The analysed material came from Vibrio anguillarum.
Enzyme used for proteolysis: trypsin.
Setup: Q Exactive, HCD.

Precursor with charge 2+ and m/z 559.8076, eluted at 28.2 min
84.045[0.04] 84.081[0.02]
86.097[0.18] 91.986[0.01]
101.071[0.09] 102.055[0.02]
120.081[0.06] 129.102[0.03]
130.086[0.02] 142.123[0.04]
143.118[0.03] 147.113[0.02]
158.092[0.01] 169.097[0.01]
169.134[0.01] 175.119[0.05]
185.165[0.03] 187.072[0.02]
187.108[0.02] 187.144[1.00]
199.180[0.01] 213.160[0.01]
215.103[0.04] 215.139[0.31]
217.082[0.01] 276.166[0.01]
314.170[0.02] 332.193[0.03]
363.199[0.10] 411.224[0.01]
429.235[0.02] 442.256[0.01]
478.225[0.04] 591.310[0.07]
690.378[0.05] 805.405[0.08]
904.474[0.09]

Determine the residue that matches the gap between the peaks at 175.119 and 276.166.
Difference 101.047, in line with threonine (T) (residue mass 101.048).

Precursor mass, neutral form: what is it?
The value is 1117.601 Da, the product of (m/z − 1.00728) and 2.

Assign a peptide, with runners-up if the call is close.
TIVDVLDSTR
Match confidence: firm, 99%
Alternative assignments: none found

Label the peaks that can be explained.
175.119 = y1, 276.166 = y2, 363.199 = y3, 478.225 = y4, 591.310 = y5, 690.378 = y6, 805.405 = y7, 904.474 = y8, 215.139 = b2, 429.235 = b4, 158.092 = y1-NH3, 411.224 = b4-H2O, 187.144 = a2, 185.165 = internal-IV-CO, 187.108 = internal-VD-CO, 213.160 = internal-IV, 215.103 = internal-VD, 314.170 = internal-VDV, 86.097 = imm L/I

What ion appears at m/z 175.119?
Identity of m/z 175.119: y1 - the last residue (R), charge 1+.

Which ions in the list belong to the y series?
y1, y2, y3, y4, y5, y6, y7 and y8.

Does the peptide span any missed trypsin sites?
Zero missed sites.

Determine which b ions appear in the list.
b2 and b4.